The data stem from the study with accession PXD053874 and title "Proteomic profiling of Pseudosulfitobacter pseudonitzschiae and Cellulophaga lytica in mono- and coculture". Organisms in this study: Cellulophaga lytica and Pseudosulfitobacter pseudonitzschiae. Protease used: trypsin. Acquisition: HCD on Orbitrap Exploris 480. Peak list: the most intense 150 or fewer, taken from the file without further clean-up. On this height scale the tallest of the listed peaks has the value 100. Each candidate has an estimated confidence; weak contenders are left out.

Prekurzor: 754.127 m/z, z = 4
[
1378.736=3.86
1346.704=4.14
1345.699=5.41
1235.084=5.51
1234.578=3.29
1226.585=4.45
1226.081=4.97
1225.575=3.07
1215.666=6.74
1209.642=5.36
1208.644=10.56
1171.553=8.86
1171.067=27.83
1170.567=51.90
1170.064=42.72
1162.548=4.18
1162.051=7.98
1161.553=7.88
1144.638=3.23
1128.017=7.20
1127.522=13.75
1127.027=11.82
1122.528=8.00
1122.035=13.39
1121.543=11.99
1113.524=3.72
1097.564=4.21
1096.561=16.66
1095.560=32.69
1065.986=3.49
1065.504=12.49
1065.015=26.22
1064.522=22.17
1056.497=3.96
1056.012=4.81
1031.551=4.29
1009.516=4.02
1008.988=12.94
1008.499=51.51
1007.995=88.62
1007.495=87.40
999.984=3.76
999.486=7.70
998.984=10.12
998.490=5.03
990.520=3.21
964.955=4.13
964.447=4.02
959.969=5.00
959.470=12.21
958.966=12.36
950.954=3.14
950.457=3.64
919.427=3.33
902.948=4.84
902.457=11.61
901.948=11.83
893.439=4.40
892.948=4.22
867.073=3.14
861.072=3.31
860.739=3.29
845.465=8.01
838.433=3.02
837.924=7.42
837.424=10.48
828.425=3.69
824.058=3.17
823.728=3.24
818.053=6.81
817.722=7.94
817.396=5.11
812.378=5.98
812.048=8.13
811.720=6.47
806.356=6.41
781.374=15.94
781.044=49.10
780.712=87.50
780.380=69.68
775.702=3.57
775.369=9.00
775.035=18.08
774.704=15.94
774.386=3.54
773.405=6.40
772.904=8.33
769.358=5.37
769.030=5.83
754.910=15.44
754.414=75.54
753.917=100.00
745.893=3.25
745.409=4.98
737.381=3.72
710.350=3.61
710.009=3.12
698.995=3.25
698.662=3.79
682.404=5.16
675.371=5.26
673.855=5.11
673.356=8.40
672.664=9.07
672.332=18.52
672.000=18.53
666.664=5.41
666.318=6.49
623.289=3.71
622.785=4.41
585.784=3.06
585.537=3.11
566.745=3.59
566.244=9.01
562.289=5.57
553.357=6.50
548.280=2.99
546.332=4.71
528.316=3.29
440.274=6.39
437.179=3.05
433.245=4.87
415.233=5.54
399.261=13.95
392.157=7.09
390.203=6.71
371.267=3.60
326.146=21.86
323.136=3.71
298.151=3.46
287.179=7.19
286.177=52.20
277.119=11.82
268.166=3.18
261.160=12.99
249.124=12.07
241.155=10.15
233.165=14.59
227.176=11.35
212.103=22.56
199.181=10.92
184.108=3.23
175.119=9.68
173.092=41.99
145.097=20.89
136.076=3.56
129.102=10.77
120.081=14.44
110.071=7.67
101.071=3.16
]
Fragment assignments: y1+ = 175.119, y3+ = 440.274, y4+ = 553.357, y5+ = 682.404, y6+ = 845.465, y8+ = 1095.560, y8++ = 548.280, y9+ = 1208.644, y10+ = 1345.699, y10++ = 673.356, y11++ = 737.381, y12++ = 772.904, y13++ = 837.424, y14++ = 901.948, y15++ = 958.966, y16++ = 1007.495, y16+++ = 672.000, y17++ = 1064.522, y17+++ = 710.009, y18++ = 1121.543, y19++ = 1170.064, y19+++ = 780.380, y20++ = 1234.578, b2+ = 173.092, b3+ = 286.177, b4+ = 399.261, b5+ = 546.332, b6+ = 675.371, y7-H2O+ = 990.520, y14-H2O++ = 892.948, y15-NH3++ = 950.457, y16-H2O++ = 998.490, y16-NH3++ = 998.984, y17-NH3++ = 1056.012, y19-NH3++ = 1161.553, y20-H2O++ = 1225.575, b3-H2O+ = 268.166, b5-H2O+ = 528.316, a2+ = 145.097, a4+ = 371.267, internal-PN-CO = 184.108, internal-IL-CO = 199.181, internal-PN = 212.103, internal-IL = 227.176, internal-LF-CO = 233.165, internal-FE-CO = 249.124, internal-LF = 261.160, internal-FE = 277.119, internal-PNN = 326.146, internal-LFE = 390.203, immonium Q = 101.071, immonium H = 110.071, immonium F = 120.081, immonium Y = 136.076, b3+ 13C = 287.179, y16+++ 13C = 672.332, y16+++ 13C2 = 672.664, y10++ 13C = 673.855, y17+++ 13C = 710.350, y12++ 13C = 773.405, y19+++ 13C = 780.712, y19+++ 13C2 = 781.044, y19+++ 13C3 = 781.374, y13++ 13C = 837.924, y13++ 13C2 = 838.433, y14++ 13C = 902.457, y15-NH3++ 13C = 950.954, y15++ 13C = 959.470, y15++ 13C2 = 959.969, y16-NH3++ 13C = 999.486, y16-NH3++ 13C2 = 999.984, y16++ 13C = 1007.995, y16++ 13C2 = 1008.499, y17++ 13C = 1065.015, y8+ 13C = 1096.561, y8+ 13C2 = 1097.564, y18++ 13C = 1122.035, y18++ 13C2 = 1122.528, y19-NH3++ 13C = 1162.051, y19-NH3++ 13C2 = 1162.548, y19++ 13C = 1170.567, y19++ 13C2 = 1171.067, y9+ 13C = 1209.642, y20-H2O++ 13C = 1226.081, y20-H2O++ 13C2 = 1226.585, y20++ 13C = 1235.084, y10+ 13C = 1346.704
Suggested sequence: TAILFEPNNPNEEAQHISYYELHKR
Match confidence: 0.99
Modifications: none; Elemental formula: C135H201N37O42; Monoisotopic mass: 3012.4730 Da; Explained intensity: 71%; Cleavages seen: 21 of 24; Protein match: Acetate--CoA ligase (Celly_1908, F0RCN4); Position in protein: 80-104; Organism: Cellulophaga lytica; Order taken from the database: T1-A2, S18-Y19, H23-K24